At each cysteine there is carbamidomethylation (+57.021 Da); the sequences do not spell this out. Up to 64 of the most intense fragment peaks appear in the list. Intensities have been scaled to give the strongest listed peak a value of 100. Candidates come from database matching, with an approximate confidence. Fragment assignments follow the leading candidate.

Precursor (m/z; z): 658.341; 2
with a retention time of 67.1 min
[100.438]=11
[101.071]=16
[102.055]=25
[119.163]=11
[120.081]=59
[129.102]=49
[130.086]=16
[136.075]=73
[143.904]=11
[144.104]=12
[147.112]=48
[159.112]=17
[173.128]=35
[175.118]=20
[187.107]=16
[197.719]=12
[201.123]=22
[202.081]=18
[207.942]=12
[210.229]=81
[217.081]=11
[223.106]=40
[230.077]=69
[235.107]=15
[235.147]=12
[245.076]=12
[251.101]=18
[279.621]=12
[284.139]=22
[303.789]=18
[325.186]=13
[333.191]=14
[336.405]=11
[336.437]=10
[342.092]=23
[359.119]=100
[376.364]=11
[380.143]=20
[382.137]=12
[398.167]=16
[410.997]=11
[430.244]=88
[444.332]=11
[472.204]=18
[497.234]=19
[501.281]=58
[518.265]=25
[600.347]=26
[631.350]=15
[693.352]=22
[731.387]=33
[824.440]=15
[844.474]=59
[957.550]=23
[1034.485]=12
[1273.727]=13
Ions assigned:
m/z 147.112: y1 +K
m/z 333.191: y2 +W
m/z 430.244: y3 +P
m/z 501.281: y4 +A
m/z 600.347: y5 +V
m/z 731.387: y6 +M
m/z 844.474: y7 +L
m/z 957.550: y8 +I
m/z 230.077: b2 +ND
m/z 359.119: b3 +E
m/z 472.204: b4 +I
m/z 129.102: y1-H2O
m/z 130.086: y1-NH3
m/z 342.092: b3-NH3
m/z 202.081: a2
m/z 217.081: DE-CO internal
m/z 245.076: DE internal
m/z 284.139: PW internal
m/z 102.055: immonium E
Peptide call: NDEILMVAPWK (prob. 99%)
Chemical formula: C60H94N14O17S; Calculated mass: 1314.6642 Da; Share of listed intensity explained: 48%; Bonds covered: 9 of 10; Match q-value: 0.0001; From protein: Voltage-dependent calcium channel subunit alpha-2/delta-3-like isoform X1 (LOC116307683, A0A6P8JAI6); Measured neutral mass: 1314.667 Da; Residues whose order the peaks leave open: N1-D2

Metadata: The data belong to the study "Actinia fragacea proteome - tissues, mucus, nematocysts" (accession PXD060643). The specimen is from Actinia fragacea. The sample: material: nematocysts; extract: SDT buffer protein extract, trypsin digest. The digesting enzyme was trypsin. Run on Q Exactive HF.